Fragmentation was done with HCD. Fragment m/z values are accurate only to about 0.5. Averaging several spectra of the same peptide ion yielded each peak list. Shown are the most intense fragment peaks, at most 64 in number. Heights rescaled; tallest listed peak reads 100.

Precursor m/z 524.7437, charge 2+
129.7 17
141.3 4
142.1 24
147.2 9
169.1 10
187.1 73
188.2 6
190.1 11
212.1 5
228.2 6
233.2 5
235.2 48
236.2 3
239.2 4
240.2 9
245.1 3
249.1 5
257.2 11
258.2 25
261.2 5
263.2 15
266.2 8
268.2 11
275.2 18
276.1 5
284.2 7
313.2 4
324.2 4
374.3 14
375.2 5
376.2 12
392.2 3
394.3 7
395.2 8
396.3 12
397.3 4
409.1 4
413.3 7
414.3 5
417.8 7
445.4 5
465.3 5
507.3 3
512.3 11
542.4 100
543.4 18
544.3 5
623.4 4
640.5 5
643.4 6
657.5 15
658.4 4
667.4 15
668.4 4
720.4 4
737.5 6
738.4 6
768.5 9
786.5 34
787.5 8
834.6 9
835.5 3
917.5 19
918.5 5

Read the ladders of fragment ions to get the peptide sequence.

For precursor m/z 524.7437 and charge 2+: neutral mass 1047.473 Da.

Stepping through the y ions from the C-terminus, beginning from water plus a proton (19.018):
y1 147.2: +128.2 = K/Q
y2 275.2: +128.0 = K/Q
y3 374.3: +99.1 = V
y4 445.4: +71.1 = A
y5 542.4: +97.0 = P
y6 657.5: +115.1 = D
y7 786.5: +129.0 = E
y8 917.5: +131.0 = M
Last y -> MH+ (whole peptide): 131.0 = M

b series (read from the N-terminus; start 1.007, a proton):
b2 263.2: +262.2 = a gap that could be D + F, or D + M(+15.99), or M + M, or V + Y
b3 392.2: +129.0 = E
b4 507.3: +115.1 = D

The peptide assignment is MMEDPAVQK, for which the calculated mass is 1047.473 Da. Telling K from Q takes more than these masses.

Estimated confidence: 99%
Peak identities: 147.2 y(1), 275.2 y(2), 374.3 y(3), 445.4 y(4), 542.4 y(5), 657.5 y(6), 786.5 y(7), 917.5 y(8), 263.2 b(2), 392.2 b(3), 507.3 b(4), 257.2 y(2)-18, 258.2 y(2)-17, 640.5 y(6)-17, 768.5 y(7)-18, 245.1 b(2)-18, 235.2 a(2), 543.4 y(5) M+1, 658.4 y(6) M+1, 787.5 y(7) M+1, 918.5 y(8) M+1